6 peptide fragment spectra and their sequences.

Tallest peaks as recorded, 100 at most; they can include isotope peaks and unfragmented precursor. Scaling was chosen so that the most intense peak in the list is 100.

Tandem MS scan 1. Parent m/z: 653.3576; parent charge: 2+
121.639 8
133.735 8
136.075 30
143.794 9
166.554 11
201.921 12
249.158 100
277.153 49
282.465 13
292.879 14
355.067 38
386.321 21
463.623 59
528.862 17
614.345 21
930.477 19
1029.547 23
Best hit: LYVNTTPVDVGK
Match confidence: probable
Neutral mass: 1304.701 Da | Order not shown by the fragments: L1-Y2, N4-T6, P7-K12
Explained peaks:
249.158: a2+
277.153: b2+
136.075: immonium Y
1029.547: y10+
614.345: y6+
930.477: y9+

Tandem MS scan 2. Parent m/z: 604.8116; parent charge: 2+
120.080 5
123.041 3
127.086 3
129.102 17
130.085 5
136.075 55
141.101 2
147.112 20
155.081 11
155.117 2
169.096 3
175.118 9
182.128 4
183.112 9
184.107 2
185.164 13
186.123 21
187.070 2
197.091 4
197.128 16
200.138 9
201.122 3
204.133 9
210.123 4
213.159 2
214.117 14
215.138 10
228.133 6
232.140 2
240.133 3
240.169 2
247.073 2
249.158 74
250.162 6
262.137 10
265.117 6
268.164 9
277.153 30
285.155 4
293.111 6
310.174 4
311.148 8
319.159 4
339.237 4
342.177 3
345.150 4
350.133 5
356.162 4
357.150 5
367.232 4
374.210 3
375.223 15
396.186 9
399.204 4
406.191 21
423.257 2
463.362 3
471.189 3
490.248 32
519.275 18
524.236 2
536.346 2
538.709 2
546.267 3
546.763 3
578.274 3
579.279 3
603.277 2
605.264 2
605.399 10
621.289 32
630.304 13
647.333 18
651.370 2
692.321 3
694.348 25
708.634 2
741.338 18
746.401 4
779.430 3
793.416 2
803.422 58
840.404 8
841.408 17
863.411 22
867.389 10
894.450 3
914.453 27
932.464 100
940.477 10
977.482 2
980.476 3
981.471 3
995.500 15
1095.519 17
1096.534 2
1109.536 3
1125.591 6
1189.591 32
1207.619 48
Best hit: LYEGVQLSDGK
Match confidence: secure
Neutral mass: 1207.609 Da | Order not shown by the fragments: none
Explained peaks:
932.464: y9+
249.158: a2+
803.422: b7+
136.075: immonium Y
277.153: b2+
914.453: y9-H2O+
186.123: y2-H2O+
406.191: b3+
147.112: y1+
519.275: y5+
647.333: y6+
129.102: y1-H2O+
1095.519: y10+
630.304: y6-NH3+
200.138: int VQ-CO
204.133: y2+
183.112: int LS-H2O
228.133: int VQ
293.111: int YE
265.117: int YE-CO
250.162: a2+ M+1
130.085: y1-NH3+
350.133: int YEG
285.155: int GVQ
746.401: y7+
319.159: y3+
201.122: int LS
187.070: int EG

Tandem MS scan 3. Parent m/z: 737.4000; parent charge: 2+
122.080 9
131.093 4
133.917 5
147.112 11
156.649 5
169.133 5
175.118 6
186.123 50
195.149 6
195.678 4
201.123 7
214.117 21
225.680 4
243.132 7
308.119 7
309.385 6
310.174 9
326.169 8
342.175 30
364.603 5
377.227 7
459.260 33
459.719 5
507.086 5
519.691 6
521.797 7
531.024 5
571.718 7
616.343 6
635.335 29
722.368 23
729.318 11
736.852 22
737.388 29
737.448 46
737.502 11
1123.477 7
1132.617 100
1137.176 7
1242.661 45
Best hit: NVQPTVISPIDYK
Match confidence: secure
Neutral mass: 1472.785 Da | Order not shown by the fragments: N1-V2, P4-I7, P9-D11
Explained peaks:
1132.617: y10+
186.123: a2+
1242.661: y11-H2O+
342.175: b3+
635.335: y5+
722.368: y6+
214.117: b2+
147.112: y1+
310.174: y2+
326.169: int PID
201.123: int TV

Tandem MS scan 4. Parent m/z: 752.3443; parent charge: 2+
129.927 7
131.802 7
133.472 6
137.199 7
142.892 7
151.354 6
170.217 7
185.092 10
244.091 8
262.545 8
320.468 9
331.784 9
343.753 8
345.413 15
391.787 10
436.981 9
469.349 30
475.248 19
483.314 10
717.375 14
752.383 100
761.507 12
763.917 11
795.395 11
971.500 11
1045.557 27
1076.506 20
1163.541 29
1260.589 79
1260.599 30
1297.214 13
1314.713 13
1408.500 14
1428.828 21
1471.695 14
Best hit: ENPSTEEIEAEQK
Match confidence: probable
Neutral mass: 1502.674 Da | Order not shown by the fragments: E1-N2, T5-E7, I8-E9, A10-K13
Explained peaks:
1260.599: y11+
1163.541: y10+
1076.506: y9+
475.248: y4+
717.375: y6+
244.091: b2+

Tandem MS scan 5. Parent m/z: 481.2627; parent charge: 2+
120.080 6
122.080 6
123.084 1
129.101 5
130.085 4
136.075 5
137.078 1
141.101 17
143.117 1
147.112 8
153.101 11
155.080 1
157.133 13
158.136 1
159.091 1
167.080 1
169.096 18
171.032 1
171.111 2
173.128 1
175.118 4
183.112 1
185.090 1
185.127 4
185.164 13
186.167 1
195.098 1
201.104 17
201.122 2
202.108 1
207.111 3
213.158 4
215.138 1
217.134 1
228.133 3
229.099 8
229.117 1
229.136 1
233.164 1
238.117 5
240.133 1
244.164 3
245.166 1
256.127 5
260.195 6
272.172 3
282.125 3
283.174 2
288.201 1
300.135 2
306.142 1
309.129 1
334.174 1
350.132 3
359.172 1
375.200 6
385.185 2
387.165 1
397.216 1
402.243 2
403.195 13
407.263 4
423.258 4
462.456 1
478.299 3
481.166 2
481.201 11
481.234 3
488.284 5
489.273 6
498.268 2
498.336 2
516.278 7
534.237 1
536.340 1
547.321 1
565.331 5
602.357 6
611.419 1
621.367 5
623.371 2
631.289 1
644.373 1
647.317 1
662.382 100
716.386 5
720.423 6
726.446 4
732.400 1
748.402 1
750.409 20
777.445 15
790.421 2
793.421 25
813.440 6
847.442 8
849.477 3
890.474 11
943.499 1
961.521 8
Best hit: APMPSAFLK
Match confidence: secure
Neutral mass: 960.511 Da | Order not shown by the fragments: none
Explained peaks:
662.382: y6+
793.421: y7+
169.096: b2+
201.104: int PM-CO
141.101: a2+
403.195: int PSAF
890.474: y8+
147.112: y1+
229.099: int PM
516.278: int PSAFL
260.195: y2+
120.080: immonium F
256.127: int PSA
129.101: y1-H2O+
565.331: y5+
238.117: int PSA-H2O
130.085: y1-NH3+
407.263: y3+
282.125: b3-H2O+
478.299: y4+
300.135: b3+
644.373: y6-H2O+
167.080: int PS-H2O
397.216: y7++
185.090: int PS
631.289: int PMPSAF
547.321: y5-H2O+
202.108: int PM-CO M+1
306.142: int SAF
387.165: int MPSA

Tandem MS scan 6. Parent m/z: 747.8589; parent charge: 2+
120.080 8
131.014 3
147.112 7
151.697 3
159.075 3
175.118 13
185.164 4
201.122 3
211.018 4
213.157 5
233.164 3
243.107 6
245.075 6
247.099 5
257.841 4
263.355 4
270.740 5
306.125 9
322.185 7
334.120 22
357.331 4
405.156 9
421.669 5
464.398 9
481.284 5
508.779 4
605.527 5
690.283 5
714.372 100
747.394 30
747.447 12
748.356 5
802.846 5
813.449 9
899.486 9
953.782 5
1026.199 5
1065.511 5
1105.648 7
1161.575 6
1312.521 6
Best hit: M[+15.9949]WANYVPPATNSK
Match confidence: probable
Neutral mass: 1493.703 Da | Order not shown by the fragments: M1-W2, N4-V6, P7-S12
Explained peaks:
714.372: y7+
334.120: b2+
405.156: b3+
306.125: a2+
147.112: y1+
1161.575: y11+

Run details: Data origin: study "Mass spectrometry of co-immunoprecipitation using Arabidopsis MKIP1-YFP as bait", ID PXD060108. The material is from Arabidopsis thaliana. Enzymatic digestion was performed using trypsin. The instrument was Q Exactive. The software merged each recognised isotope cluster into one peak at charge 1.